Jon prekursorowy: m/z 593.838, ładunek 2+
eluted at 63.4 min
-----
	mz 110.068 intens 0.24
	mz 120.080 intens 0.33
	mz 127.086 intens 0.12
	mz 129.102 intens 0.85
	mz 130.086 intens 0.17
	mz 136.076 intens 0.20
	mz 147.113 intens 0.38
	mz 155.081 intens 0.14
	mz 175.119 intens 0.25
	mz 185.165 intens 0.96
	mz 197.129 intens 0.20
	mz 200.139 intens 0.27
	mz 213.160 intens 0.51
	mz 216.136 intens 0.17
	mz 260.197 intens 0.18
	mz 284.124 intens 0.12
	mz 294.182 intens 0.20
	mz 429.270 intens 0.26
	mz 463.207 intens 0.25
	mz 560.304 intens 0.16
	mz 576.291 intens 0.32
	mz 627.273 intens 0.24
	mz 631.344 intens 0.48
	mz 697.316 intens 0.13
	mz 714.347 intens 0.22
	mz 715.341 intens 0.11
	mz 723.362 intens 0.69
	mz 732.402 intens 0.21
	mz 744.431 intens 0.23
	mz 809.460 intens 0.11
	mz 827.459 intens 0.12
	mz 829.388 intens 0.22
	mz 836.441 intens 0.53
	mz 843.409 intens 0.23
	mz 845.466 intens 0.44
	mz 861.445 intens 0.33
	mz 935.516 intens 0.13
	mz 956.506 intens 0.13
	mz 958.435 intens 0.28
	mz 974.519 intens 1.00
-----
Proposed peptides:
  LVETLANDAIK (very strong, 99%)
Monoisotopic mass: 1185.6605 Da
Explained intensity: 46%
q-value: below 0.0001
Protein match: 6-phosphogluconolactonase (g.15493, A0A1B6H374)
Measured neutral mass: 1185.661 Da
Peak annotations:
| m/z | ion |
|---|---|
| 129.102 | y1-H2O |
| 130.086 | y1-NH3 |
| 147.113 | y1 |
| 185.165 | a2 |
| 213.160 | b2 |
| 260.197 | y2 |
| 560.304 | y5 |
| 631.344 | y6 |
| 744.431 | y7 |
| 827.459 | y8-H2O |
| 845.466 | y8 |
| 956.506 | y9-H2O |
| 974.519 | y9 |

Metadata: Experimental condition: organism: Cuerna striata; material: spermatostyles (pooled from several males); extract: SDS-PAGE gel slice, in-gel tryptic digest; fraction: gel slice 4. Protein cleavage by trypsin. Analysis was carried out on Orbitrap Fusion Lumos.